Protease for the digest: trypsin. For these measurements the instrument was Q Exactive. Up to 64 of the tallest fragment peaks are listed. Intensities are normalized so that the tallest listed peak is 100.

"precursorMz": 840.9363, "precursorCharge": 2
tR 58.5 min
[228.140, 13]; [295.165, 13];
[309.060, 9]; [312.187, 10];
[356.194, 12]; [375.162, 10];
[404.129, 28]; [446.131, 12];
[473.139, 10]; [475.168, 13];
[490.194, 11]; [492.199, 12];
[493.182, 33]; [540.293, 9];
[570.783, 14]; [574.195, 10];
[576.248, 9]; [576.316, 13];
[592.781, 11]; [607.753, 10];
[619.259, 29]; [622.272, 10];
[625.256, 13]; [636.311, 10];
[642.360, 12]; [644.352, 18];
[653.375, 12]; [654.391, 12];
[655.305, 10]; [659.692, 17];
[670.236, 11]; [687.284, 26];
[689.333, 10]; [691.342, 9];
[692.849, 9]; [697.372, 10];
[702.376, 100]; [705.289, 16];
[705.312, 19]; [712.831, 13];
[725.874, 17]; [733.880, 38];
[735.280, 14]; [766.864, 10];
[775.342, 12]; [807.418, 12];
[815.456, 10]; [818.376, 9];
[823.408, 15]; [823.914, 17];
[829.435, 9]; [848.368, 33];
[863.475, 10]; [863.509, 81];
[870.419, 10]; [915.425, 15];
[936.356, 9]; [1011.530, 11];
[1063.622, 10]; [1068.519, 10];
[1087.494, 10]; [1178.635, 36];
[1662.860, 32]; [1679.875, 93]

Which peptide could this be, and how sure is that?
TIC[Carbamidomethyl]QDSLPLLLDHR
Certainty: 0.99

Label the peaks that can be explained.
y4 at 540.293, y5 at 653.375, b6-H2O at 687.284, b6 at 705.289, y12²⁺ at 733.880, b7 at 818.376, y7 at 863.509, b8 at 915.425, y9 at 1063.622, y10 at 1178.635

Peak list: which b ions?
b6, b7 and b8.

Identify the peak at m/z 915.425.
m/z 915.425: b8, the first 8 residues (TICQDSLP), charge 1+.